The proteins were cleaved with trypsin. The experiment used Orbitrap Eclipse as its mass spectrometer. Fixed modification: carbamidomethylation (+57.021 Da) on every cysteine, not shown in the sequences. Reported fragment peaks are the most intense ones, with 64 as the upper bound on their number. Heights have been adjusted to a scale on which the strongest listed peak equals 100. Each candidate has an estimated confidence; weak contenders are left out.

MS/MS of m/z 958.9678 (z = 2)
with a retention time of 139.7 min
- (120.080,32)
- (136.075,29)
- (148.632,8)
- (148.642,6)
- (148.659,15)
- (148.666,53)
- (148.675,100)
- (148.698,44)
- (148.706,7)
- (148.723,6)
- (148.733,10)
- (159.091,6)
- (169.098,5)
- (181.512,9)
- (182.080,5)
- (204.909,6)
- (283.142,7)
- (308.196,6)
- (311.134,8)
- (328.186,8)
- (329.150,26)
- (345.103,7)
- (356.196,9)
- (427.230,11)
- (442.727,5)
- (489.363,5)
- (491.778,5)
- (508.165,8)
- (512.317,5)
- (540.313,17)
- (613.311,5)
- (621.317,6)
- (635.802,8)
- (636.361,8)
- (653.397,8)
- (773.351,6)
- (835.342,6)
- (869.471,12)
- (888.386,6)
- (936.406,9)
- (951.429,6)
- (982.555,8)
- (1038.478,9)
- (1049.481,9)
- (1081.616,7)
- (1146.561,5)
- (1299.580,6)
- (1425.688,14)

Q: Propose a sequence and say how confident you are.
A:
1. LANQLLTDLVDDNYFY: 0.99

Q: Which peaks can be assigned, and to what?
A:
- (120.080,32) immonium F
- (136.075,29) immonium Y
- (148.632,8) ?
- (148.642,6) ?
- (148.659,15) ?
- (148.666,53) ?
- (148.675,100) ?
- (148.698,44) ?
- (148.706,7) ?
- (148.723,6) ?
- (148.733,10) ?
- (159.091,6) ?
- (169.098,5) ?
- (181.512,9) ?
- (182.080,5) y_1
- (204.909,6) ?
- (283.142,7) ?
- (308.196,6) ?
- (311.134,8) ?
- (328.186,8) int DLV
- (329.150,26) y_2
- (345.103,7) int DDN
- (356.196,9) ?
- (427.230,11) b_4
- (442.727,5) ?
- (489.363,5) ?
- (491.778,5) ?
- (508.165,8) int DDNY
- (512.317,5) a_5
- (540.313,17) b_5
- (613.311,5) ?
- (621.317,6) ?
- (635.802,8) ?
- (636.361,8) ?
- (653.397,8) b_6
- (773.351,6) ?
- (835.342,6) ?
- (869.471,12) b_8
- (888.386,6) ?
- (936.406,9) ?
- (951.429,6) ?
- (982.555,8) b_9
- (1038.478,9) ?
- (1049.481,9) ?
- (1081.616,7) b_10
- (1146.561,5) ?
- (1299.580,6) ?
- (1425.688,14) ?

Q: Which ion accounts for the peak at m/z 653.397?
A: Peak m/z 653.397 -> b_6: the first 6 residues (LANQLL), charge 1+.

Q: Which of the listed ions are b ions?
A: b4, b5, b6, b8, b9 and b10.

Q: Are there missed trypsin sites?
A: Count: 0.